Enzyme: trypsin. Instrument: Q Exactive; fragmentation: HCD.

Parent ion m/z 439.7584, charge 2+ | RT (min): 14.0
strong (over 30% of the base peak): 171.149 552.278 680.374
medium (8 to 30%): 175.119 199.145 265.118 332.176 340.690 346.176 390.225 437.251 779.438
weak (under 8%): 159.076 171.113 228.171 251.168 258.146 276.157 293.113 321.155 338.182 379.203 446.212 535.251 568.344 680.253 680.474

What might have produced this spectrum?
VVKDVYR (prob. 99%)

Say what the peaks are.
171.149 a2
175.119 y1
199.145 b2
228.171 int(VK)
321.155 y2-NH3
332.176 y5-NH3++
338.182 y2
340.690 y5++
390.225 y6++
437.251 y3
535.251 y4-NH3
552.278 y4
680.374 y5
779.438 y6

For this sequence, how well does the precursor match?
We calculate m/z 439.7584, so the error is +0.1 ppm.

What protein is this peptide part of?
Phenylalanine--tRNA ligase beta subunit (pheT, O67620), residues 385 to 391.